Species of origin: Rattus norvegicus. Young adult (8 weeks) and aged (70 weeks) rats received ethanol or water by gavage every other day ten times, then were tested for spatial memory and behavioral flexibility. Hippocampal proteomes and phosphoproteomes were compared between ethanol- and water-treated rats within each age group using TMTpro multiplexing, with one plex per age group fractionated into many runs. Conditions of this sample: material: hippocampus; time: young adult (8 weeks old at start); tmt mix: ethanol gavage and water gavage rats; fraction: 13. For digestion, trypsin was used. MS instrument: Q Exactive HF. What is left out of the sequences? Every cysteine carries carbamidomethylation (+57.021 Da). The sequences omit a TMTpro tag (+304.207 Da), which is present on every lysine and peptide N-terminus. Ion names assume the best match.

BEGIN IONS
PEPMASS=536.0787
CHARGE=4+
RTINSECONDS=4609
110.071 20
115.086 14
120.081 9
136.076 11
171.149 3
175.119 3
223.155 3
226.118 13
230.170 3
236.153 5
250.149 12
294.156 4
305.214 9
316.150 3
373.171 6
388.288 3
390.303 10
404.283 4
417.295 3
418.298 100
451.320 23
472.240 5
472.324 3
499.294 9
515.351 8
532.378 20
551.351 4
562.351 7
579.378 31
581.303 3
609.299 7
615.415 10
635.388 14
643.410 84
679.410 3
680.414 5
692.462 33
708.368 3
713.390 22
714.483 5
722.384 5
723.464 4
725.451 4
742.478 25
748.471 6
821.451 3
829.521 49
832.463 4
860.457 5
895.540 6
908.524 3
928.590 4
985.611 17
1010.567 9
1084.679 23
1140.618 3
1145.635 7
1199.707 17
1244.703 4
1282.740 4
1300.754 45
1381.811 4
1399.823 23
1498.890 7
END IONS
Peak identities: [(451.32, "y(1) +K"), (579.38, "y(2) +Q"), (692.46, "y(3) +L"), (829.52, "y(4) +H"), (928.59, "y(5) +V"), (985.61, "y(6) +G"), (1084.68, "y(7) +V"), (1199.71, "y(8) +D"), (1300.75, "y(9) +T"), (1399.82, "y(10) +V"), (1498.89, "y(11) +V"), (418.30, "b(1) +L"), (515.35, "b(2) +P"), (643.41, "b(3) +Q"), (742.48, "b(4) +V"), (562.35, "y(2)-NH3"), (1282.74, "y(9)-H2O"), (1381.81, "y(10)-H2O"), (725.45, "b(4)-NH3"), (390.30, "a(1)"), (615.42, "a(3)"), (714.48, "a(4)"), (226.12, "internal PQ"), (294.16, "internal GVH"), (316.15, "internal VTD"), (373.17, "internal TDVG"), (110.07, "imm H"), (305.21, "cleaved tag")]
Candidate: LPQVVTDVGVHLQK
Estimated confidence: 0.99
Other candidates: nothing close
Mods: only the fixed ones | Elemental formula: C85[13C]14H167N21[15N]4O26 | Explained intensity: 72% | Backbone bonds with an ion: 13 of 13 | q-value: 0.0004 | From protein: Volume-regulated anion channel subunit LRRC8A (Lrrc8a, Q4V8I7) | Location: 558-571 | Species: Rattus norvegicus
Likely also present: GHVDFIYLALR (3+, m/z 536.65): y(1) 175.12, y(4) 472.32, b(2) 499.29, y(5) 635.39, b(4) 713.39, y(6) 748.47, b(5) 860.46, y(7) 895.54, y(8) 1010.57